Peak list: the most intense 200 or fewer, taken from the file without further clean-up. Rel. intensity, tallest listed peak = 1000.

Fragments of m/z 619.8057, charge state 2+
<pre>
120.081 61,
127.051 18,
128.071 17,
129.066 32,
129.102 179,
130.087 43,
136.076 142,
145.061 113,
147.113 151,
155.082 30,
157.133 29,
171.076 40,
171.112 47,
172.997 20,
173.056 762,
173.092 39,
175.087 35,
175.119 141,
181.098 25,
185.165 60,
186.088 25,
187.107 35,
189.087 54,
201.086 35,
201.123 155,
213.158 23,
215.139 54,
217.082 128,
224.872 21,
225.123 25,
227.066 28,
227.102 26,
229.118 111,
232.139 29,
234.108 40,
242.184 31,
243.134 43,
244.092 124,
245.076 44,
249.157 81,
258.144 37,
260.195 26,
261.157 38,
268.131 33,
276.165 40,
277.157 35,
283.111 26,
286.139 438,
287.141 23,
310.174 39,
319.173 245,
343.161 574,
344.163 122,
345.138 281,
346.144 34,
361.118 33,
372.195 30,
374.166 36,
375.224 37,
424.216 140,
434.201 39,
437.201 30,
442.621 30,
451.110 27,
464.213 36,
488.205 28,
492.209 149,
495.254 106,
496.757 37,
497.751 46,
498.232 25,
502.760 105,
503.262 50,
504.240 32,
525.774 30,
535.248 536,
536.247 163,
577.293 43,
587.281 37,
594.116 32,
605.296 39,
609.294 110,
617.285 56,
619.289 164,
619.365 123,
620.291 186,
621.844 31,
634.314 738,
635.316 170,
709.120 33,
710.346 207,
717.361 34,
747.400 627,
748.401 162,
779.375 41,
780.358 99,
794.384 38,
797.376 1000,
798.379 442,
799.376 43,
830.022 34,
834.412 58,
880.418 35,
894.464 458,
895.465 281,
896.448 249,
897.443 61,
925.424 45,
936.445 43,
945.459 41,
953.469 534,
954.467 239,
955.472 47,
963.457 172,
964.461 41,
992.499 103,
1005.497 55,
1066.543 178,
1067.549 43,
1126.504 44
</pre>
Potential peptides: {"(carb)-ELGVSTNANYK": "99%"}
Molecular formula: C52H83N15O20
Calculated mass: 1237.5939 Da
Backbone bonds with an ion: 10 of 10
Species: Homo sapiens
Residues whose order the peaks leave open: none
Ions assigned: 797.376 y7, 173.056 b1, 343.161 b3, 953.469 y9, 798.379 y7 13C, 286.139 b2, 896.448 y8, 954.467 y9 13C, 710.346 y6, 129.102 y1-H2O, 1066.543 y10, 147.113 y1, 136.076 imm Y, 424.216 y3, 344.163 b3 13C, 145.061 a1, 609.294 y5, 495.254 y4, 780.358 y7-NH3, 189.087 ST internal, 955.472 y9 13C2, 171.112 LG internal, 1067.549 y10 13C, 130.087 y1-NH3, 799.376 y7 13C2, 936.445 y9-NH3, 779.375 y7-H2O, 171.076 ST-H2O internal, 310.174 y2, 258.144 a2, 374.166 STNA internal, 187.107 VS internal, 268.131 b2-H2O, 186.088 NA internal, 287.141 b2 13C

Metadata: Biological source: Homo sapiens. Conditions of this sample: run type: fraction series; strain: HEK293; material: cells; fraction: 04. enzyme=trypsin. Fragmentation technique: HCD.